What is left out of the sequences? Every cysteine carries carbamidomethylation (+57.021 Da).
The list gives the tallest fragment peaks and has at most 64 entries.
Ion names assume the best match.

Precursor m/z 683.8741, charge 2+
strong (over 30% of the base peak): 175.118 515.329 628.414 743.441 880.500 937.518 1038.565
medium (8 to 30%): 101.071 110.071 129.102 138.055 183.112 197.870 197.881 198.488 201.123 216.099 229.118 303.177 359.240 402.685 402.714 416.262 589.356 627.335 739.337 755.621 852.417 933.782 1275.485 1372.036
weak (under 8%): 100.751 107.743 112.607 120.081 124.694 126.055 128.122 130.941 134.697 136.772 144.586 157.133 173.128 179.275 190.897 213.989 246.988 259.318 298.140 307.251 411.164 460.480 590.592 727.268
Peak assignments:
101.071 immonium Q
110.071 immonium H
173.128 a(2)
175.118 y(1)
183.112 b(2)-H2O
201.123 b(2)
216.099 int. SQ
229.118 int. DI
303.177 y(2)
411.164 int. TGHD
416.262 y(3)
515.329 y(4)
627.335 y(11)++
628.414 y(5)
739.337 b(7)
743.441 y(6)
852.417 b(8)
880.500 y(7)
937.518 y(8)
1038.565 y(9)
Leading candidate: ISQTGHDIVLQR, 0.99
Modified residues: none; Molecular formula: C58H99N19O19; Monoisotopic mass: 1365.7365 Da; Mass error: -2.1 ppm; Share of listed intensity explained: 71%; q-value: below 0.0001; Measured neutral mass: 1365.734 Da

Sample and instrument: Taxonomy: Schistosoma mansoni. Proteins were cut into peptides with trypsin. Spectra from Q Exactive HF.